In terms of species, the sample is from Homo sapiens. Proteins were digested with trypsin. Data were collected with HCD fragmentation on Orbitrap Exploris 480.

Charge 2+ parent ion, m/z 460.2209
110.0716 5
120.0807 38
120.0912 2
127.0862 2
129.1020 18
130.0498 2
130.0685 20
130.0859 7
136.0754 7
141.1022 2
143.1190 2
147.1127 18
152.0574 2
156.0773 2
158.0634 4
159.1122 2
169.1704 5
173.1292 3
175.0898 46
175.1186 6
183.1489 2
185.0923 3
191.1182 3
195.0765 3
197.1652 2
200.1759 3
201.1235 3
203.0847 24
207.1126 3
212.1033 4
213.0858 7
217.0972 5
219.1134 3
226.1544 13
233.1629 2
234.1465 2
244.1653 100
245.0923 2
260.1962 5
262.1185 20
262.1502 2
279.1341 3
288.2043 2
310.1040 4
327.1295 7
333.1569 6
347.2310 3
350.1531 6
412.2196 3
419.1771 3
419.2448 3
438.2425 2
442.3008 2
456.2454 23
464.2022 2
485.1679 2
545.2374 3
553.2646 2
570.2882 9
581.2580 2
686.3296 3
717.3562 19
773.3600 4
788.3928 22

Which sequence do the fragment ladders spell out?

With a charge of 2+, the precursor at m/z 460.2209 amounts to 918.427 Da as a neutral molecule.

y series, read from the C-terminus, beginning at water plus a proton (19.018):
y1 147.1127: +128.0949 = K
y2 244.1653: +97.0526 = P
y4 456.2454: +212.0801 = perhaps D + P (order unknown)
y5 570.2882: +114.0428 = N
y6 717.3562: +147.0680 = F
y7 788.3928: +71.0366 = A
Step from the last y ion to MH+: 131.04 = M

b series from the N-terminal end, starting value H+ (1.007):
b2 203.0847: +202.0774 = perhaps A + M, or D + S, or T + T (order unknown)
b3 350.1531: +147.0684 = F

The steps fix MAFN{212.0801}PK, where a mass stands for residues that they leave open.

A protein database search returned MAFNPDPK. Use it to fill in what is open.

212.0801: PD, 212.080 by calculation
Calculated mass 918.427 Da; observed 918.427 Da.

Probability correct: 0.99
Explained peaks: 120.0807 = imm F, 129.1020 = y1-H2O+, 130.0859 = y1-NH3+, 147.1127 = y1+, 175.0898 = a2+, 185.0923 = internal PD-CO, 191.1182 = internal AF-CO, 203.0847 = b2+, 212.1033 = internal NP, 213.0858 = internal PD, 219.1134 = internal AF, 226.1544 = y2-H2O+, 244.1653 = y2+, 262.1185 = internal FN, 327.1295 = internal NPD, 333.1569 = internal AFN, 350.1531 = b3+, 456.2454 = y4+, 553.2646 = y5-NH3+, 570.2882 = y5+, 717.3562 = y6+, 788.3928 = y7+